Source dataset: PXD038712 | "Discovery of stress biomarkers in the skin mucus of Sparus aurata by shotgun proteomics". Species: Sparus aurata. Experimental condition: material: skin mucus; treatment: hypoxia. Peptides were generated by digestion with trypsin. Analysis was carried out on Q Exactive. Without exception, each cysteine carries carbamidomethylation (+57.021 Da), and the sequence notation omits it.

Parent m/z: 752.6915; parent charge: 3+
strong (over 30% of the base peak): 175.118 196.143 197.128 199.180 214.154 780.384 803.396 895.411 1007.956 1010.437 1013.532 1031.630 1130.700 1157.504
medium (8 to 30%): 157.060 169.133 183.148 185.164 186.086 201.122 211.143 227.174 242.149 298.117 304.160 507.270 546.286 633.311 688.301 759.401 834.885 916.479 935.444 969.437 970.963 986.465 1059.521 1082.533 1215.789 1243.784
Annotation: y1 (175.118), a2 (214.154), b2 (242.149), y2 (304.160), y4 (546.286), internal PFRGDD (688.301), y6 (780.384), y7 (895.411), b9-NH3 (969.437), b9 (986.465), y17^2 (1007.956), y8 (1010.437), y9 (1157.504)
Candidate peptides: {"QLPFRGDDGIFDDSFIEER": "99%"}
PTMs: none | Monoisotopic mass: 2255.0495 Da | Mass error: +1.4 ppm | From protein: Sorting nexin 3 (SNX3, A0A671V4H4) | Species: Sparus aurata | Measured neutral mass: 2255.053 Da